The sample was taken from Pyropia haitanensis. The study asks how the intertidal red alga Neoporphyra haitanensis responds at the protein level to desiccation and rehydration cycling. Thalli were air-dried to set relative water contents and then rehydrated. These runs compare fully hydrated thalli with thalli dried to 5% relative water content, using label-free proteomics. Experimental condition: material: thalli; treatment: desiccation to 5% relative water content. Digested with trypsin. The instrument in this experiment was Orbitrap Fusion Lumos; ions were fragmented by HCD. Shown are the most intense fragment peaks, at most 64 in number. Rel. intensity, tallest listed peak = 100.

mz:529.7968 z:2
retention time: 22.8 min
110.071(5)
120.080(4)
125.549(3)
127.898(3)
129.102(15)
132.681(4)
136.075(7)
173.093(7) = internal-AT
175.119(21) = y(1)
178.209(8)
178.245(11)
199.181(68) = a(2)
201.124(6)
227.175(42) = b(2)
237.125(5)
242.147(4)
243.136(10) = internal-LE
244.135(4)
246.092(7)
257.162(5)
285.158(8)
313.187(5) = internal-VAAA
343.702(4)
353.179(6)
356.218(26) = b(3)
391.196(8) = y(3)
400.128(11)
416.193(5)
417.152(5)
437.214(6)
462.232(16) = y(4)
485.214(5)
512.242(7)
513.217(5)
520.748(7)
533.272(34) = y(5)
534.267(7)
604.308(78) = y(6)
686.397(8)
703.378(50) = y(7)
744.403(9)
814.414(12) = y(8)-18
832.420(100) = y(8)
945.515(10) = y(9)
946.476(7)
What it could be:
1. LLEVAAATDR, 99%
Molecular formula: C45H79N13O16
Precursor error: +2.1 ppm
Bond coverage: 8 of 9
From protein: Uncharacterized protein (I4F81_010131, A0ACC3CCB2)
Position in protein: 85-94
Neutral mass: 1057.579 Da